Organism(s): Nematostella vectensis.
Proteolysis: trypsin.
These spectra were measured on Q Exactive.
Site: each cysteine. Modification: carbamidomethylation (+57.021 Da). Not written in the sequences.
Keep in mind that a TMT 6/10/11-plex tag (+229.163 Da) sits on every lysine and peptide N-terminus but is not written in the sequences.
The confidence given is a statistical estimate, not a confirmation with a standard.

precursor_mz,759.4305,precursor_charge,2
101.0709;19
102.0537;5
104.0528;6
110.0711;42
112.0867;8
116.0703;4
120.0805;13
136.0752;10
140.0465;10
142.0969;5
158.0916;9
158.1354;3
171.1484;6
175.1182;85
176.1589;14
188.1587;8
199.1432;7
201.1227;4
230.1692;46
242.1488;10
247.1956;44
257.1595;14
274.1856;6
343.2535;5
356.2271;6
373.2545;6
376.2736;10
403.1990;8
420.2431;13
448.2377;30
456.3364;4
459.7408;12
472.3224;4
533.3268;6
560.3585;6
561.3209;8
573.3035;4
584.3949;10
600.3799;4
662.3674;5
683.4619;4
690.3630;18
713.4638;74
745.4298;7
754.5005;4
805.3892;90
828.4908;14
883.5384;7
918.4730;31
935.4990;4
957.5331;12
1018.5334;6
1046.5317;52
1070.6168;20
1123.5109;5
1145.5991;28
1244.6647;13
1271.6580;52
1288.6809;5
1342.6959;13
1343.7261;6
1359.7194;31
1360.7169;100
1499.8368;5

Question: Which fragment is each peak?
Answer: 175.1182 = y1 +R, 274.1856 = y2 +V, 373.2545 = y3 +V, 472.3224 = y4 +V, 600.3799 = y5 +Q, 713.4638 = y6 +L, 828.4908 = y7 +D, 957.5331 = y8 +E, 1070.6168 = y9 +L, 448.2377 = b1 +W[Dioxidation], 561.3209 = b2 +L, 690.3630 = b3 +E, 805.3892 = b4 +D, 918.4730 = b5 +L, 1046.5317 = b6 +Q, 1145.5991 = b7 +V, 1244.6647 = b8 +V, 1343.7261 = b9 +V, 158.0916 = y1-NH3, 257.1595 = y2-NH3, 356.2271 = y3-NH3, 420.2431 = a1, 533.3268 = a2, 662.3674 = a3, 1018.5334 = a6, 171.1484 = int VV-CO, 199.1432 = int VV, 242.1488 = int LQ, 101.0709 = immonium Q, 102.0537 = immonium E, 112.0867 = immonium R-NH3, 230.1692 = cleaved tag

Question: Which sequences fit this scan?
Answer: W[Dioxidation]LEDLQVVVR
Confidence in the match: highly likely, 90%

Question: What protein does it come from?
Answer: FERM, RhoGEF and pleckstrin domain-containing protein 2 (NEMVEDRAFT_v1g216385, A7SRN5), residues 1004 to 1013.

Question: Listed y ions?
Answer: y1, y2, y3, y4, y5, y6, y7, y8 and y9.

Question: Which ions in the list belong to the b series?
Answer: b1, b2, b3, b4, b5, b6, b7, b8 and b9.